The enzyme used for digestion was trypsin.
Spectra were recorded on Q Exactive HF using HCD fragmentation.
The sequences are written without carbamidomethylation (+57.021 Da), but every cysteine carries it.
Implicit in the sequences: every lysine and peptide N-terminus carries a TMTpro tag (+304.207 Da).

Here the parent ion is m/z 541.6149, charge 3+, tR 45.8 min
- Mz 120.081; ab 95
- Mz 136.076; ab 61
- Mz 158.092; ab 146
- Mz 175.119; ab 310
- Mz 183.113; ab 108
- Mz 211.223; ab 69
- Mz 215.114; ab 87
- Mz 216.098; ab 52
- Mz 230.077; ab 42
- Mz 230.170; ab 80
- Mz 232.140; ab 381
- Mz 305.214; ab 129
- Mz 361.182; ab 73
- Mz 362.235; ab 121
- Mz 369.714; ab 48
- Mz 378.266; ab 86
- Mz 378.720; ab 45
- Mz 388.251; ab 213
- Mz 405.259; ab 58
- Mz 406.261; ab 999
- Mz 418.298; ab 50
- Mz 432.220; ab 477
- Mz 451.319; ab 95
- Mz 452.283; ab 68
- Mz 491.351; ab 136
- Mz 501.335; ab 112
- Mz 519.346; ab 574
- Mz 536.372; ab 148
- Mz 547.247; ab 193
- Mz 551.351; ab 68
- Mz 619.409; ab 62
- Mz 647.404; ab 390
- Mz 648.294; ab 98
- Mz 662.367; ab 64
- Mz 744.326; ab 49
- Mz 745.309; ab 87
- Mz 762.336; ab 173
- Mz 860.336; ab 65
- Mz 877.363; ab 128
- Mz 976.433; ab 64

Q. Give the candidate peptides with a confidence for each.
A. TIQVDNTDAEGR [99%]

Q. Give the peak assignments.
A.
b1	406.261
b2	519.346
y4	432.220
b3	647.404
y2	232.140
y1	175.119
y5	547.247
y7	762.336
y1-NH3	158.092
a2	491.351
whole tag	305.214
y8	877.363
b2-H2O	501.335
y6	648.294
y7-NH3	745.309
y2-NH3	215.114
a1	378.266
y3	361.182
y8-NH3	860.336
y9	976.433
a3	619.409
internal-NT	216.098
y7-H2O	744.326
internal-DN	230.077

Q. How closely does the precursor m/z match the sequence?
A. Compared with the calculated m/z (541.6150), the error amounts to -0.2 ppm.

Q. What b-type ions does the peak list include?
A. b1, b2 and b3.